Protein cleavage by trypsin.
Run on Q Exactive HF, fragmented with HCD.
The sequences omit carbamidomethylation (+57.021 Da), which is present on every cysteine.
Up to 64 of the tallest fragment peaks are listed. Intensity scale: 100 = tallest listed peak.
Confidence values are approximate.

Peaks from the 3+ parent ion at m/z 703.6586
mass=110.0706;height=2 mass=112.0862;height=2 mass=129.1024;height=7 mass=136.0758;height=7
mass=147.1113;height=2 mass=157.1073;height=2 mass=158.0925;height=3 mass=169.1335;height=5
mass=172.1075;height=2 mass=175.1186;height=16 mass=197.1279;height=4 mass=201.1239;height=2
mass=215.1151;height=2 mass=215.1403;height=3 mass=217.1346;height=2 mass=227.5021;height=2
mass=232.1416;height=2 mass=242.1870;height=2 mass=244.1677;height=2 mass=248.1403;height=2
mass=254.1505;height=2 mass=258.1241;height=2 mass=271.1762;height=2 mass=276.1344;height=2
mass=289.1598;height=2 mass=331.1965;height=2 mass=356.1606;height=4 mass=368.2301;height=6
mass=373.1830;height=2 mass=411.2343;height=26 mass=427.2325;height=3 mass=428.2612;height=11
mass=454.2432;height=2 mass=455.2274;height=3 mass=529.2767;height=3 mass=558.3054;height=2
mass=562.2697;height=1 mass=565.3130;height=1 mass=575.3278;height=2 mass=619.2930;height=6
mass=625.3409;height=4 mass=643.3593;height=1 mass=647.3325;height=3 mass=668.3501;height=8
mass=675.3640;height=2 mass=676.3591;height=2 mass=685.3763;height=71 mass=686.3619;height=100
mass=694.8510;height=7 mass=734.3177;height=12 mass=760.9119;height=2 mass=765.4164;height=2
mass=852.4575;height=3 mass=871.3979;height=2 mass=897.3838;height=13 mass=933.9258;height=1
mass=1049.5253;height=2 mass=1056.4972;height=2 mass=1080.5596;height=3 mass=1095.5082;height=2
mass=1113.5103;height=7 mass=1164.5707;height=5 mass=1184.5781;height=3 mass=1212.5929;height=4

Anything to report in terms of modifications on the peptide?
Yes, namely deamidation on N13.

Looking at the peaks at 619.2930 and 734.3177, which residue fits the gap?
With a residue mass of 115.0269, asparagine (N) with deamidation matches the gap of 115.0247.

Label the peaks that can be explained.
175.1186 is y(1) +R, 232.1416 is y(2) +G, 289.1598 is y(3) +G, 562.2697 is y(5) +SW, 619.2930 is y(6) +G, 734.3177 is y(7) +N[Deamidated], 897.3838 is y(8) +Y, 933.9258 is y(17)^2, 1056.4972 is b(9), 1113.5103 is b(10) +G, 1212.5929 is b(11) +V, 157.1073 is y(1)-H2O, 158.0925 is y(1)-NH3, 215.1151 is y(2)-NH3, 1095.5082 is b(10)-H2O, 215.1403 is a(2), 112.0862 is imm. R-NH3, 136.0758 is imm. Y

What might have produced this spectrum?
ELGLREENDGVYN[Deamidated]GSWGGR
Confidence: firm

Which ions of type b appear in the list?
b9, b10 and b11.